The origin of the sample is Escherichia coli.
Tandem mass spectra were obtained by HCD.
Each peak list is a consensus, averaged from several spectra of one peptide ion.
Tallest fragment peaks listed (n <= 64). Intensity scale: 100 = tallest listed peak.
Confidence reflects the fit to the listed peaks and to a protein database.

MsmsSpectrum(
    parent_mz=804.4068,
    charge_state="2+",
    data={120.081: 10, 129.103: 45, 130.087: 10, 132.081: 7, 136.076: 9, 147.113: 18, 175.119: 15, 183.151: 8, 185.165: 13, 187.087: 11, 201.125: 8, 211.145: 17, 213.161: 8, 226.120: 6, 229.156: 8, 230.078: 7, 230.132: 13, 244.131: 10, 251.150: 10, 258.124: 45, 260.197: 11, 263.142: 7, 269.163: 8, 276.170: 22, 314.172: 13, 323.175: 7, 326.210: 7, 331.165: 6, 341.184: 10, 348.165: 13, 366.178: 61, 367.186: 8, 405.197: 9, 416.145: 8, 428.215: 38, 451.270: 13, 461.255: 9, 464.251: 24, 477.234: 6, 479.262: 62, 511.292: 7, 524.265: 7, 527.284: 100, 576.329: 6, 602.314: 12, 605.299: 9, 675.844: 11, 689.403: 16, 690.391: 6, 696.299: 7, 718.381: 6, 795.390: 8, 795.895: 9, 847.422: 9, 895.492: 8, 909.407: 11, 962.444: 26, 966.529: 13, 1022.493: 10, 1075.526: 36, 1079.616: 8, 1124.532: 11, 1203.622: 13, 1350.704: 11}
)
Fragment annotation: 129.10 -> y1-H2O | 258.12 -> b2 | 1075.53 -> y9 | 962.44 -> y8 | 147.11 -> y1 | 1203.62 -> y10 | 230.13 -> a2 | 602.31 -> y10++ | 1350.70 -> y11 | 675.84 -> y11++ | 120.08 -> immonium F | 130.09 -> y1-NH3 | 244.13 -> y2-H2O | 847.42 -> y7 | 605.30 -> y5 | 405.20 -> b3 | 795.90 -> p-NH3++ | 795.39 -> p-H2O++ | 477.23 -> y4 | 718.38 -> y6 | 331.17 -> y3-H2O
Top hit: AWFKLDEIQQSDK (0.99)
Modified residues: none | Calculated mass: 1606.7991 Da | Matched intensity: 33% | Organism: Escherichia coli | Order not shown by the fragments: A1-W2, Q10-D12